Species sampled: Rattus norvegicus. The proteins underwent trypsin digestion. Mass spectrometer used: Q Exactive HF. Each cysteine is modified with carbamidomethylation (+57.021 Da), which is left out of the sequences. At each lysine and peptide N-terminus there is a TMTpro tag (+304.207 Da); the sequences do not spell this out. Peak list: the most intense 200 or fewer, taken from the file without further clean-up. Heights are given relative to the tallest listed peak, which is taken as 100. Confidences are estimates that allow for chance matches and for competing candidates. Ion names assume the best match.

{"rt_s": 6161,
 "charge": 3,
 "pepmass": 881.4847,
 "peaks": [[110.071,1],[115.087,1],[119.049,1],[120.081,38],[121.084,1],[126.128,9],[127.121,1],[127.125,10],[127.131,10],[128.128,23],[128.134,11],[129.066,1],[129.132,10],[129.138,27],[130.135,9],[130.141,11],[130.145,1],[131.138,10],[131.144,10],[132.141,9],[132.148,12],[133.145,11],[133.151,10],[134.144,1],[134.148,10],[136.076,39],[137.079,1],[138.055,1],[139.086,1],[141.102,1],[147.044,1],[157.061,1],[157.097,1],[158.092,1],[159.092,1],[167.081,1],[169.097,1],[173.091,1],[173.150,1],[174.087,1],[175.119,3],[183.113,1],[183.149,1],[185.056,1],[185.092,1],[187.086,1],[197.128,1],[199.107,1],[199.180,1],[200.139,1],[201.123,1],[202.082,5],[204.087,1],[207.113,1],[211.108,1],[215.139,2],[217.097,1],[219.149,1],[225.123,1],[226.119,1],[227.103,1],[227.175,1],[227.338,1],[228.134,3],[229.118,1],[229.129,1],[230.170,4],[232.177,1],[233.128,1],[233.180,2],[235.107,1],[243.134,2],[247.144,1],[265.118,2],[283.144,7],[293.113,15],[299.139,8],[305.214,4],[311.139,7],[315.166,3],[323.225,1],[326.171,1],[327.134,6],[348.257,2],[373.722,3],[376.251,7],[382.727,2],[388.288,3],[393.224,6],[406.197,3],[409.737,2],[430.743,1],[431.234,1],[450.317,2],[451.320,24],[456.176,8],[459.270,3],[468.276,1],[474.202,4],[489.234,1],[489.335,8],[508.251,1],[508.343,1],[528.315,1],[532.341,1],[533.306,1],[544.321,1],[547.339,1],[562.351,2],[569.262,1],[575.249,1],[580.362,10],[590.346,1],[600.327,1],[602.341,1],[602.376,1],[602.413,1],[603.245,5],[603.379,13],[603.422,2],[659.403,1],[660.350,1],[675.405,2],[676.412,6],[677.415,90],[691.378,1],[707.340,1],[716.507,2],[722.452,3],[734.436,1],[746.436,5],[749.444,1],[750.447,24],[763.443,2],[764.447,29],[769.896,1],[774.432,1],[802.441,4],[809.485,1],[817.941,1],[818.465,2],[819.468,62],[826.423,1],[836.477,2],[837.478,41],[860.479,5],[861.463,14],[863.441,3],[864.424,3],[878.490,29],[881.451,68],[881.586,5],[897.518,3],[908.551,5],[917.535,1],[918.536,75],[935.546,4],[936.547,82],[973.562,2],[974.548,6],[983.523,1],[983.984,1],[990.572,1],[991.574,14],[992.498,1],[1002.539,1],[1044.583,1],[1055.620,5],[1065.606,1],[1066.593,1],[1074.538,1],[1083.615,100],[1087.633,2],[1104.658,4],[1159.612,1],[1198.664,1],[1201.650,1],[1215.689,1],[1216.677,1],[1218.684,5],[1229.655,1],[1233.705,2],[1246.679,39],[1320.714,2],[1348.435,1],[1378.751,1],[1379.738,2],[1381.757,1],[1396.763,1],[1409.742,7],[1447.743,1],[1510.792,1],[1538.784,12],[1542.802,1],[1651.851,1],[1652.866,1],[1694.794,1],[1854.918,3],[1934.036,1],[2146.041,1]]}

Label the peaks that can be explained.
451.320 is y1, 580.362 is y2, 677.415 is y3, 764.447 is y4, 382.727 is y4++, 878.490 is y5, 991.574 is y6, 1104.658 is y7, 1233.705 is y8, 1396.763 is y9, 376.251 is b1, 489.335 is b2, 603.379 is b3, 750.447 is b4, 837.478 is b5, 936.547 is b6, 1083.615 is b7, 1246.679 is b8, 1409.742 is b9, 1538.784 is b10, 562.351 is y2-H2O, 659.403 is y3-H2O, 746.436 is y4-H2O, 373.722 is y4-H2O++, 860.479 is y5-H2O, 861.463 is y5-NH3, 430.743 is y5-H2O++, 431.234 is y5-NH3++, 973.562 is y6-H2O, 974.548 is y6-NH3, 1087.633 is y7-NH3, 544.321 is y7-NH3++, 1215.689 is y8-H2O, 1216.677 is y8-NH3, 1378.751 is y9-H2O, 1379.738 is y9-NH3, 1542.802 is y10-NH3, 819.468 is b5-H2O, 918.536 is b6-H2O, 1065.606 is b7-H2O, 1066.593 is b7-NH3, 1229.655 is b8-NH3, 348.257 is a1, 722.452 is a4, 809.485 is a5, 908.551 is a6, 1055.620 is a7, 1218.684 is a8, 1510.792 is a10, 157.097 is internal SP-CO, 167.081 is internal SP-H2O, 174.087 is internal NS-CO, 185.092 is internal SP, 199.107 is internal PE-CO, 199.180 is internal IL-CO, 200.139 is internal LN-CO, 202.082 is internal NS, 207.113 is internal FS-CO, 215.139 is internal EI-CO, 217.097 is internal FS-H2O, 219.149 is internal VF-CO, 225.123 is internal EI-H2O, 227.103 is internal PE, 227.175 is internal IL, 228.134 is internal LN, 235.107 is internal FS, 243.134 is internal EI, 247.144 is internal VF, 265.118 is internal YE-CO, 283.144 is internal FY-CO, 293.113 is internal YE, 299.139 is internal YY-CO, 311.139 is internal FY, 315.166 is internal LNS, 327.134 is internal YY, 406.197 is internal YEI, 456.176 is internal YYE, 474.202 is internal FYY, 569.262 is internal YYEI, 603.245 is internal FYYE, 120.081 is immonium F, 136.076 is immonium Y, 305.214 is intact tag, 126.128 is reporter, 127.121 is reporter, 127.125 is reporter, 127.131 is reporter, 128.128 is reporter, 128.134 is reporter, 129.132 is reporter, 129.138 is reporter, 130.135 is reporter, 130.141 is reporter, 130.145 is reporter, 131.138 is reporter, 131.144 is reporter, 132.141 is reporter, 132.148 is reporter, 133.145 is reporter, 133.151 is reporter, 134.144 is reporter, 134.148 is reporter, 121.084 is immonium F isotope, 137.079 is immonium Y isotope

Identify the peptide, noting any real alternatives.
ALNFSVFYYEILNSPEK (confidence 0.99)

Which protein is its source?
14-3-3 protein beta/alpha (Ywhab, P35213), residues 173 to 189; it is shared, with other genes numbering 1.

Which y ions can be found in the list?
y1, y2, y3, y4, y5, y6, y7, y8 and y9.

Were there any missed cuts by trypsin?
There are none.